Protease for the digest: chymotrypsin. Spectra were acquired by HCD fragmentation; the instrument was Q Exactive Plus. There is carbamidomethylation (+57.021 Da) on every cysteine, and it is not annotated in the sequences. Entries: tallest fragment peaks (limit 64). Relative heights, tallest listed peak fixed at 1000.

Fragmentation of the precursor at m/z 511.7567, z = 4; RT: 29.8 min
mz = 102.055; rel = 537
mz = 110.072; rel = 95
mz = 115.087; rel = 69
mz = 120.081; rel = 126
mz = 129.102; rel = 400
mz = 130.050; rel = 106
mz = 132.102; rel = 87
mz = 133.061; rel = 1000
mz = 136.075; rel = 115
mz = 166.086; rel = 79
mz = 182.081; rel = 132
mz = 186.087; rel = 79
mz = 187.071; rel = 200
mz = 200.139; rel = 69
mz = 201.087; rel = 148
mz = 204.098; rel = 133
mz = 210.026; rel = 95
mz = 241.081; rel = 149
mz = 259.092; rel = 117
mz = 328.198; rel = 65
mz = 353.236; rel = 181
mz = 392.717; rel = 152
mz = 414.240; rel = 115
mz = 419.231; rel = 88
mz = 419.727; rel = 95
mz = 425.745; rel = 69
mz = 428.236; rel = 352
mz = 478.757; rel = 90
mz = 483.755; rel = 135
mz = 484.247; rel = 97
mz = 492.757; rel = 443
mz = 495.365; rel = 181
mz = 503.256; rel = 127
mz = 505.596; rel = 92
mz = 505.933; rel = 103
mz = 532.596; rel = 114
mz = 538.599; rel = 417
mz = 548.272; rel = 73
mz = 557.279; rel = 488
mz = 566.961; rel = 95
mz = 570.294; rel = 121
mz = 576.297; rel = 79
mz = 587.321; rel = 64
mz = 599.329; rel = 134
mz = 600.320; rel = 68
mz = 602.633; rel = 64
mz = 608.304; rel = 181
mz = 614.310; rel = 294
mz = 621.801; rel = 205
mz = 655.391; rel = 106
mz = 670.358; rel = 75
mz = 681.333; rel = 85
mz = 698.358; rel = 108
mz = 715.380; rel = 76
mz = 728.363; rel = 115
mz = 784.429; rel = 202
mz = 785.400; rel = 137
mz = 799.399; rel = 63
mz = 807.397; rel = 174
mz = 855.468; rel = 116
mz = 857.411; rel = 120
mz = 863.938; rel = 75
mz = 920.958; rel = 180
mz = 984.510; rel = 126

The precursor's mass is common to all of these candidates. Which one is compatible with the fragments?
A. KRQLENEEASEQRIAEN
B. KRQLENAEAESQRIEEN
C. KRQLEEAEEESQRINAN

KRQLEEAEEESQRINAN (C).

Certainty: near certain
Fragment assignments:
ion	m/z
y1+	133.061
y2+	204.098
y5+	587.321
y6+	715.380
b5+	655.391
b5++	328.198
b6+	784.429
b6++	392.717
b7+	855.468
b7++	428.236
b8+	984.510
b8++	492.757
b9++	557.279
b10++	621.801
b13++	807.397
b13+++	538.599
b14++	863.938
b14+++	576.297
b15++	920.958
b15+++	614.310
y2-H2O+	186.087
y2-NH3+	187.071
y5-NH3+	570.294
y6-NH3+	698.358
b7-H2O++	419.231
b7-NH3++	419.727
b8-H2O++	483.755
b8-NH3++	484.247
b9-H2O++	548.272
internal EA	201.087
internal EE-H2O	241.081
internal EE	259.092
E immonium	102.055